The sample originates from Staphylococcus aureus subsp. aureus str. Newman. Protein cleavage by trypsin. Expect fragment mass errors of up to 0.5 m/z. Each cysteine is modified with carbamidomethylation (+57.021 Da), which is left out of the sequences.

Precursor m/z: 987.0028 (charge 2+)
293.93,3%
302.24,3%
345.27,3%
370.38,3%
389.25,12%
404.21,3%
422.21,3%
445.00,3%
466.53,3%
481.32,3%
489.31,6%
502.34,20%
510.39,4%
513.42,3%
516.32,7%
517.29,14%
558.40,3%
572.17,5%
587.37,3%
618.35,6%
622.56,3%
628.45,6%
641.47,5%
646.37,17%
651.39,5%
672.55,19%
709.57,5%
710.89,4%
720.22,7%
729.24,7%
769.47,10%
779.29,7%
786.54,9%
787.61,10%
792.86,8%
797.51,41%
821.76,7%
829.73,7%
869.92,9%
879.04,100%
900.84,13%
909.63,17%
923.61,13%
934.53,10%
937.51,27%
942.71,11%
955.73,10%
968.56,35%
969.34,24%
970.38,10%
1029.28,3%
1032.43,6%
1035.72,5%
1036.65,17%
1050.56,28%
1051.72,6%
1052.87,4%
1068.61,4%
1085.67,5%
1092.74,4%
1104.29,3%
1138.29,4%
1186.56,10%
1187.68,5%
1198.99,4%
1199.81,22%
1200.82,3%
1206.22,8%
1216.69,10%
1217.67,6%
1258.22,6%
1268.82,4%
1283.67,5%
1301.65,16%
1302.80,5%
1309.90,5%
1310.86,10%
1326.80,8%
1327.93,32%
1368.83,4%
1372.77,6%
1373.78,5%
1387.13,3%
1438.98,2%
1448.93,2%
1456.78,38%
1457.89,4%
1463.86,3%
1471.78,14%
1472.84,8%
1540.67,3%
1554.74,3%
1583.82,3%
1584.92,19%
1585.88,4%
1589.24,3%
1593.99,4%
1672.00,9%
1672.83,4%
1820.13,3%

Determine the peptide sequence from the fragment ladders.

A neutral mass of 1971.991 Da follows from the precursor at m/z 987.0028 with charge 2+.

y ions, from the C-terminus, starting at water plus a proton (19.018):
y2 302.24: +283.22 = possibly P + W
y3 389.25: +87.01 = S
y4 502.34: +113.09 = L/I
y6 672.55: +170.21 = possibly A + V, or G + L/I
y7 787.61: +115.06 = D
y? 923.61: +136.00 = a gap (residues unknown)
y? 1036.65: +113.04 = L/I
y? 1199.81: +163.16 = Y
y? 1327.93: +128.12 = K/Q
y? 1456.78: +128.85 = E
y? 1593.99: +137.21 = H
MH+ minus the last y ion: 379.01 = a gap (residues unknown)

Starting from a proton (1.007), the b series reads from the N-terminus:
b? 517.29: +516.28 = a gap (residues unknown)
b? 646.37: +129.08 = E
b? 937.51: +291.14 = possibly C(+57.02) + M, or K/Q + Y
b? 1050.56: +113.05 = L/I
b? 1186.56: +136.00 = a gap (residues unknown)
b? 1301.65: +115.09 = D
b? 1372.77: +71.12 = A
b? 1471.78: +99.01 = V
b? 1584.92: +113.14 = L/I
b? 1672.00: +87.08 = S
Whole peptide (MH+, less water) minus the last b ion: 282.99 = possibly P + W

Result: [379.01 Da]HE(K/Q)YL[136.00 Da]DAVLS[283.22 Da], incomplete where a mass is shown. L = Leu or Ile.

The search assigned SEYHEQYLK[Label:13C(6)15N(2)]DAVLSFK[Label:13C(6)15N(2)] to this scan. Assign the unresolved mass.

SEY accounts for the 379.01 gap (calc. 379.138).
K[Label:13C(6)15N(2)] accounts for the 136.00 gap (calc. 136.109).
FK[Label:13C(6)15N(2)] accounts for the 283.22 gap (calc. 283.178).
Calculated mass 1971.991 Da; observed 1971.991 Da.

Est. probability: 0.99
Fragment annotation: [(302.24, "y_2"), (389.25, "y_3"), (502.34, "y_4"), (672.55, "y_6"), (787.61, "y_7"), (923.61, "y_8"), (1036.65, "y_9"), (1199.81, "y_10"), (1327.93, "y_11"), (1456.78, "y_12"), (1593.99, "y_13"), (797.51, "y_13^2+"), (879.04, "y_14^2+"), (517.29, "b_4"), (646.37, "b_5"), (937.51, "b_7"), (1050.56, "b_8"), (1186.56, "b_9"), (1301.65, "b_10"), (1372.77, "b_11"), (1471.78, "b_12"), (1584.92, "b_13"), (1672.00, "b_14"), (769.47, "y_7-H2O"), (1309.90, "y_11-H2O"), (1310.86, "y_11-NH3"), (1438.98, "y_12-H2O"), (934.53, "y_15-H2O^2+"), (628.45, "b_5-H2O"), (1032.43, "b_8-H2O"), (1283.67, "b_10-H2O"), (489.31, "a_4"), (618.35, "a_5"), (1051.72, "b_8 13C"), (1187.68, "b_9 13C"), (1200.82, "y_10 13C"), (1302.80, "b_10 13C"), (1373.78, "b_11 13C"), (1457.89, "y_12 13C"), (1472.84, "b_12 13C"), (1585.88, "b_13 13C"), (1672.83, "b_14 13C")]